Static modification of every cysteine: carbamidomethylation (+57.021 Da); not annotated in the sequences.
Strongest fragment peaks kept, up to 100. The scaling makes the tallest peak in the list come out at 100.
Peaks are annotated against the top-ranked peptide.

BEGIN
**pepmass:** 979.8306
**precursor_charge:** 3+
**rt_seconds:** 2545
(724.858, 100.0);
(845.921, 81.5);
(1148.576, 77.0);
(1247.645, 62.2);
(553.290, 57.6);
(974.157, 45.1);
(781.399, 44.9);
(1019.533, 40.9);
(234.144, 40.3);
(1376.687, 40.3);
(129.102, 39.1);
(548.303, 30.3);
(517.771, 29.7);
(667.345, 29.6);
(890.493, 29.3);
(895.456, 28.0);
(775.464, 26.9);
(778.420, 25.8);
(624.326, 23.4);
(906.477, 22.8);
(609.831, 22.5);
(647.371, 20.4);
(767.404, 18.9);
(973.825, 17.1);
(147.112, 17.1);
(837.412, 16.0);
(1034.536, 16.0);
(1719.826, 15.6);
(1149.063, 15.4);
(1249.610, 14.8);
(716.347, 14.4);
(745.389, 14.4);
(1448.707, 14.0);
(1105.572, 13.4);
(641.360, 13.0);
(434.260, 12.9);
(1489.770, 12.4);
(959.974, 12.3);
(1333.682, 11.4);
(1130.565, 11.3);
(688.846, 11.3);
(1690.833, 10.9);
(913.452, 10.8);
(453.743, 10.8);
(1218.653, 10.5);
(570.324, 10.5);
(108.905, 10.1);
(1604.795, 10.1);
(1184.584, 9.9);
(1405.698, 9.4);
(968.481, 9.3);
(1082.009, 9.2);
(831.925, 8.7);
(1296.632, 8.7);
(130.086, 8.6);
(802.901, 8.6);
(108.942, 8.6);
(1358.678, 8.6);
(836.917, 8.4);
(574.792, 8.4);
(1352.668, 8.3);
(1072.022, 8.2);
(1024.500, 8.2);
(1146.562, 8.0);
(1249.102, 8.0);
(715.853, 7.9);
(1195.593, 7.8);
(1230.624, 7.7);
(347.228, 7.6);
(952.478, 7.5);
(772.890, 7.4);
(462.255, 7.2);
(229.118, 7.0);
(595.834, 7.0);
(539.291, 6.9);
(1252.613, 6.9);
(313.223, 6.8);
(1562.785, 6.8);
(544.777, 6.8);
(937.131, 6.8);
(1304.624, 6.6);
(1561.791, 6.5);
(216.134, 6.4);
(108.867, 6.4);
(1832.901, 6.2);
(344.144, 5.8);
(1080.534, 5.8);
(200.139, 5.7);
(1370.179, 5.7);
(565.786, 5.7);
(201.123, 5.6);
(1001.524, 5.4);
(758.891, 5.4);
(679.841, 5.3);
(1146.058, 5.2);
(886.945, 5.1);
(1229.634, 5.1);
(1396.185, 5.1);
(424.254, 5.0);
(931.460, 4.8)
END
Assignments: 147.112 y1+; 234.144 y2+; 347.228 y3+; 434.260 y4+; 548.303 y5+; 647.371 y6+; 775.464 y7+; 890.493 y8+; 1019.533 y9+; 1148.576 y10+; 574.792 y10++; 1247.645 y11+; 624.326 y11++; 1376.687 y12+; 688.846 y12++; 1489.770 y13+; 745.389 y13++; 1604.795 y14+; 802.901 y14++; 1719.826 y15+; 1832.901 y16+; 952.478 y17++; 1080.534 y19++; 1149.063 y20++; 1184.584 y21++; 1249.102 y22++; 913.452 y24+++; 937.131 y25+++; 200.139 b2+; 313.223 b3+; 570.324 b5+; 641.360 b6+; 778.420 b7+; 906.477 b8+; 453.743 b8++; 1034.536 b9+; 517.771 b9++; 1105.572 b10+; 553.290 b10++; 1218.653 b11+; 609.831 b11++; 1333.682 b12+; 667.345 b12++; 1448.707 b13+; 724.858 b13++; 1561.791 b14+; 781.399 b14++; 1690.833 b15+; 845.921 b15++; 895.456 b16++; 959.974 b17++; 1024.500 b18++; 1082.009 b19++; 1146.058 b20++; 1195.593 b21++; 1252.613 b22++; 1352.668 b24++; 1396.185 b25++; 129.102 y1-H2O+; 130.086 y1-NH3+; 216.134 y2-H2O+; 1001.524 y9-H2O+; 1130.565 y10-H2O+; 565.786 y10-H2O++; 1229.634 y11-H2O+; 1230.624 y11-NH3+; 1358.678 y12-H2O+; 679.841 y12-H2O++; 1072.022 y19-NH3++; 1304.624 y23-NH3++; 424.254 b4-NH3+; 544.777 b10-NH3++; 715.853 b13-H2O++; 716.347 b13-NH3++; 772.890 b14-NH3++; 836.917 b15-H2O++; 837.412 b15-NH3++; 886.945 b16-NH3++; 973.825 p-H2O+++; 974.157 p-NH3+++; 201.123 int. SL; 229.118 int. LD; 344.144 int. LDD; 1146.562 b20++ 13C; 1249.610 y22++ 13C; 1562.785 b14+ 13C
Assignment: KALQEAHQQALDDLQ[Deamidated]VEEDKVNSLSK - 99%
PTMs: deamidation on Q15
Molecular formula: C124H205N35O47
Monoisotopic mass: 2936.4727 Da
Precursor mass error: -0.9 ppm
Share of listed intensity explained: 93%
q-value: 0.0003
Organism: Homo sapiens
Precursor neutral mass: 2936.470 Da

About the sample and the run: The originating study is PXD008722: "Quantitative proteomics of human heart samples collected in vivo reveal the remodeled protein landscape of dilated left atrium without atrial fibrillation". Taxonomy: Homo sapiens. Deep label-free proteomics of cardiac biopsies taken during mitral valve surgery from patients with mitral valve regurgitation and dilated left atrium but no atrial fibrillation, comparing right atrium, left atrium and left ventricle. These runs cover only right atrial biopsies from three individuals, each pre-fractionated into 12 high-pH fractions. Conditions of this sample: material: right atrium biopsy; clinical group: mitral valve regurgitation; fraction: 11. The digesting enzyme was trypsin. These are HCD spectra acquired on Q Exactive.